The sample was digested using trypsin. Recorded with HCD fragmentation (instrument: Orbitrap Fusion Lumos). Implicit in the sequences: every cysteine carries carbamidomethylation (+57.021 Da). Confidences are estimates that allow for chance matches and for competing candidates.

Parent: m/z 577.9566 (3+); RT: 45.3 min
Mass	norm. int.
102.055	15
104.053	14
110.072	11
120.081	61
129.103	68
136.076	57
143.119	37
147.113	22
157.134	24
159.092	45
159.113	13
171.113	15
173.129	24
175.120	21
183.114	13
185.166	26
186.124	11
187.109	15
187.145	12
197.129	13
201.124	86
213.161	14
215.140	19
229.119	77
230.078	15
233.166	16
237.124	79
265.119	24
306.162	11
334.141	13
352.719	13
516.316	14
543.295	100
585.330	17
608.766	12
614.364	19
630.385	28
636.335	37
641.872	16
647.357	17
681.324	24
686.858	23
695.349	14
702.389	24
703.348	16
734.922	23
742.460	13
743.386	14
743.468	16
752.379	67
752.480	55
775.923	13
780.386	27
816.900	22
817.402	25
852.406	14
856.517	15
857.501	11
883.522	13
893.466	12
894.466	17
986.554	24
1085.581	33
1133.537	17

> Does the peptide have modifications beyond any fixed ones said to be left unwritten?
None to report.

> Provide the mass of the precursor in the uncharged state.
From (m/z − 1.00728) × 3 we get 1730.848 Da.

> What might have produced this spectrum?
VEMTWPMDKGPVVSR
Estimated probability: 0.99

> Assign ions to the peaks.
E immonium 102.06, M immonium 104.05, W immonium 159.09, y1 175.12, a2 201.12, b2 229.12, y10^2 543.30, y6 614.36, y11^2 636.34, y12^2 686.86, y7 742.46, y13^2 752.38, y14^2 816.90, y14^2 13C 817.40, y10 1085.58

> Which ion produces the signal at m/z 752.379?
The peak at m/z 752.379 comes from y13^2, that is, the last 13 residues (MTWPMDKGPVVSR), charge 2+.

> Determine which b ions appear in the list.
b2.

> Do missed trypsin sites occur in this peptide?
Yes: after K9 (1 in all).

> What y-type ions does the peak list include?
y1, y6, y7, y10, y11, y12, y13 and y14.